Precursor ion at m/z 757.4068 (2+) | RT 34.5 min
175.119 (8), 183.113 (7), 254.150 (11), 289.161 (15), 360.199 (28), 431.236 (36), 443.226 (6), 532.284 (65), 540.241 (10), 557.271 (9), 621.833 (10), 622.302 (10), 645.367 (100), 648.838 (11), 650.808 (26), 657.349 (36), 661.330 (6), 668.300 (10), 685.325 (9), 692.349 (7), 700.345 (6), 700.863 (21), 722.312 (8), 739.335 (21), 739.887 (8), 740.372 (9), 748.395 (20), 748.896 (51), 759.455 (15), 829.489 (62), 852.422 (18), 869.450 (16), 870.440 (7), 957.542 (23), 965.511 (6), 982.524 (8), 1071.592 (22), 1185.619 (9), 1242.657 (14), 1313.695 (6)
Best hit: ISAGNNQAILTAANR
Estimated confidence: confident, 99%
PTMs: none
Molecular formula: C62H108N22O22
Theoretical neutral mass: 1512.8009 Da
Precursor mass error: -1.2 ppm
Share of listed intensity explained: 88%
Cleavages seen: 13 of 14
Protein match: Transcription factor Sp4 (SP4, Q02446)
Organism: Homo sapiens
Order taken from the database: A8-I9
Peaks accounted for: y1 at 175.12 | b2-18 at 183.11 | b3-18 at 254.15 | y2 at 289.16 | y3 at 360.20 | y4 at 431.24 | b5 at 443.23 | y5 at 532.28 | b6-17 at 540.24 | b6 at 557.27 | y12(2+) at 621.83 | y6 at 645.37 | y13-17(2+) at 648.84 | y13(2+) at 657.35 | b7-17 at 668.30 | b7 at 685.33 | y14-17(2+) at 692.35 | y14(2+) at 700.86 | b8-17 at 739.34 | precursor-18(2+) at 748.40 | precursor-17(2+) at 748.90 | y8 at 829.49 | b9-17 at 852.42 | b9 at 869.45 | y9 at 957.54 | b10-17 at 965.51 | b10 at 982.52 | y10 at 1071.59 | y11 at 1185.62 | y12 at 1242.66 | y13 at 1313.70

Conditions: Organism(s): Homo sapiens. Peptide fragmentation: HCD.